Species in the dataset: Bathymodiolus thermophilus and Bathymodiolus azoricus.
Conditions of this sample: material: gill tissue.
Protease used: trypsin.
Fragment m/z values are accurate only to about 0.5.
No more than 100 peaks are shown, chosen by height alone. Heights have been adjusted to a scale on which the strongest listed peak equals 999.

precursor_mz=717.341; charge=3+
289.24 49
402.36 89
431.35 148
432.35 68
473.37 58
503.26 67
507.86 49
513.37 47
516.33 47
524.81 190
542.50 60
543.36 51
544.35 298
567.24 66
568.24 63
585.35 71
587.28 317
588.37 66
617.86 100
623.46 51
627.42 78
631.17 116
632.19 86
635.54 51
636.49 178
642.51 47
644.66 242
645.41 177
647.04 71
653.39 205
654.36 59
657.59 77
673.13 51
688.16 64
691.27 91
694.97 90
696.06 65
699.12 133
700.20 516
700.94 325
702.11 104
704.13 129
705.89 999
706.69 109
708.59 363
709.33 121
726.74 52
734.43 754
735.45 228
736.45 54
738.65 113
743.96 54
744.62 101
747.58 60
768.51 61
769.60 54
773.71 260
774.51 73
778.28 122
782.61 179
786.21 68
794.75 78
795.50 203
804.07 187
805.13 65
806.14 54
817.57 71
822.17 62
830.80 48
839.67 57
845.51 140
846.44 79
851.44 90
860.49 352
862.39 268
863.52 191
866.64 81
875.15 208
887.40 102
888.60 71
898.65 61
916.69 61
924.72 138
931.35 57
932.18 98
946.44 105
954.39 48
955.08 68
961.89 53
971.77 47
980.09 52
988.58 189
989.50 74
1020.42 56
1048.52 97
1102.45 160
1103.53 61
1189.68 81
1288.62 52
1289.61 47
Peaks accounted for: 289.24: y2 | 402.36: y3 | 473.37: y4 | 587.28: y5 | 734.43: y6 | 862.39: y7 | 1048.52: y8 | 524.81: y8++ | 778.28: y12++ | 954.39: y15++ | 887.40: b7 | 1102.45: b9 | 1288.62: b10 | 644.66: b10++ | 708.59: b11++ | 782.61: b12++ | 875.15: b14++ | 988.58: b16++ | 700.20: b11-H2O++ or b11-NH3++ | 588.37: y5 13C | 735.45: y6 13C | 863.52: y7 13C | 888.60: b7 13C | 1103.53: b9 13C | 1289.61: b10 13C
Interpretation: LEDTHYQTNWQFNALNR
ID confidence: confident, 99%
Other candidates: none
Formula: C95H136N28O30 | Matched intensity: 37% | Cleavages seen: 11 of 16 | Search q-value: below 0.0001 | Observed mass: 2149.001 Da